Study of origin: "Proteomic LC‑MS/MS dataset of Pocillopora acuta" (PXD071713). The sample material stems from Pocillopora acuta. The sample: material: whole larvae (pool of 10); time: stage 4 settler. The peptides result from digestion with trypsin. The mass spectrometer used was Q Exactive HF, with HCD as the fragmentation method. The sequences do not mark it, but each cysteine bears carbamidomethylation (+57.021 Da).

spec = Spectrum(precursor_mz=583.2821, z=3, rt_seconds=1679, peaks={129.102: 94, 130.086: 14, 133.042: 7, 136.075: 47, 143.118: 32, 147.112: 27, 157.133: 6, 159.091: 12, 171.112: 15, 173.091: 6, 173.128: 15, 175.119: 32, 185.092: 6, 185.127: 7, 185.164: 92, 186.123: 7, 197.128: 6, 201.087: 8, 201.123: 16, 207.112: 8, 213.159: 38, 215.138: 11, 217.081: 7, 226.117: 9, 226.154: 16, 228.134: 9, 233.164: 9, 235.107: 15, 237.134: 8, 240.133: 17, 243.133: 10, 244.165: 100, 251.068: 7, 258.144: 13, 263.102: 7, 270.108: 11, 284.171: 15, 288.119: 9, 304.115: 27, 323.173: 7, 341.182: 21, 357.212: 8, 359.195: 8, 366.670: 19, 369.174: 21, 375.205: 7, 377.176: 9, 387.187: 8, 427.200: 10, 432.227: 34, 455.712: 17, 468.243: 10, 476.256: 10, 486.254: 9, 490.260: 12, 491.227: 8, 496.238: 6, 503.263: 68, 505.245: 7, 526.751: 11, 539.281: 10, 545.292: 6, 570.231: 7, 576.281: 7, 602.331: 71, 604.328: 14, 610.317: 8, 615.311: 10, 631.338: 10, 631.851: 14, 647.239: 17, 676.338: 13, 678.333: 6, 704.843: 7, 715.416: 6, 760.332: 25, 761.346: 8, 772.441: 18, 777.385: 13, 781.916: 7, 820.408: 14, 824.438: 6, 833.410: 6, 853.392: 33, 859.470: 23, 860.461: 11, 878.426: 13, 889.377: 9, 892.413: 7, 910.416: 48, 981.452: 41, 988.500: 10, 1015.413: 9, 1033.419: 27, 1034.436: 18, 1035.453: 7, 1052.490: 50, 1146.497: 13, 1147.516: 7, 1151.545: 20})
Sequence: GKDECGIESGIVAGMPK
Probability correct: 99%
Elemental formula: C72H122N20O26S2
Calculated mass: 1746.8281 Da
Intensity explained: 37%
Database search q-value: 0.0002
Measured neutral mass: 1746.824 Da
Fragment annotation:
147.11,y1
244.17,y2
375.21,y3
432.23,y4
503.26,y5
602.33,y6
715.42,y7
772.44,y8
859.47,y9
988.50,y10
186.12,b2
647.24,b6
760.33,b7
889.38,b8
1033.42,b10
1146.50,b11
129.10,y1-H2O
130.09,y1-NH3
226.15,y2-H2O
1015.41,b10-H2O
228.13,int VAG
240.13,int SGI-H2O
258.14,int SGI
357.21,int SGIV
387.19,int GIES
133.04,C(cam) immonium
Probably mixed in: VLEGTVVAAGPGNWDHK (3+, m/z 583.97): b2 213.16, y2 284.17, y7 853.39, y8 910.42, y9 981.45, y10 1052.49